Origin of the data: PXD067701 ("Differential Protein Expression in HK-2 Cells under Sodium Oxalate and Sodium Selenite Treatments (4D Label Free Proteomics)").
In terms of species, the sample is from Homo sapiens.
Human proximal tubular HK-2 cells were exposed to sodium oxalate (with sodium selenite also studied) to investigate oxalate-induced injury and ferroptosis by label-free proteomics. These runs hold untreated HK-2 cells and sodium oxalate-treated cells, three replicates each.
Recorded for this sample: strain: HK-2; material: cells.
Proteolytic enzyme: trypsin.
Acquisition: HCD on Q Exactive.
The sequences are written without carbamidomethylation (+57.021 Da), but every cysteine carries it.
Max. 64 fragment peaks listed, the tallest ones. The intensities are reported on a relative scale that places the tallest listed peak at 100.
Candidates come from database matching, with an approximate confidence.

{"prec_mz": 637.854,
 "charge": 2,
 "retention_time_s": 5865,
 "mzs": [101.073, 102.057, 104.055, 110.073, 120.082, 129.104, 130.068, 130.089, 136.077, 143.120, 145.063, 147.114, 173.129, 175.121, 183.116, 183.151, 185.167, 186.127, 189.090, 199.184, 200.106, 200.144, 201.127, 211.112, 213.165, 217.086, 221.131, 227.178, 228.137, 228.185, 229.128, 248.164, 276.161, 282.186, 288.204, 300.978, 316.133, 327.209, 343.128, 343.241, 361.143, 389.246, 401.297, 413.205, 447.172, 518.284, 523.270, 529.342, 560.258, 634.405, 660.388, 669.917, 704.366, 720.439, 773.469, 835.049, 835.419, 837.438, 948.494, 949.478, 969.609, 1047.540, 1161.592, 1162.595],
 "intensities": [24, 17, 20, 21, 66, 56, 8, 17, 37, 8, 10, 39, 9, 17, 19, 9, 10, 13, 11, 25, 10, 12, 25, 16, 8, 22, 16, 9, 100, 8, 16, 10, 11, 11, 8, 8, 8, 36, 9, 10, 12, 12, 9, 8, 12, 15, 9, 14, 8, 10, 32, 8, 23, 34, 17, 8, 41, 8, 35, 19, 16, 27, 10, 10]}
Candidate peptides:
- INVLMWELEK (secure)
PTMs: none; Matched intensity: 44%; Bonds covered: 9 of 9; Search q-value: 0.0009; Protein: Eukaryotic translation initiation factor 3 subunit H (EIF3H, O15372); Measured neutral mass: 1273.693 Da; Termini: one end was not made by the enzyme; Residues whose order the peaks leave open: none
Assigned peaks: {"y1": 147.114, "y2": 276.161, "y3": 389.246, "y4": 518.284, "y5": 704.366, "y6": 835.419, "y7": 948.494, "y8": 1047.540, "y9": 1161.592, "b2": 228.137, "b3": 327.209, "y1-H2O": 129.104, "y1-NH3": 130.089, "b2-NH3": 211.112, "a2": 200.144, "internal-MWE": 447.172, "internal-LMWE": 560.258, "immonium E": 102.057, "immonium M": 104.055, "y9 13C": 1162.595}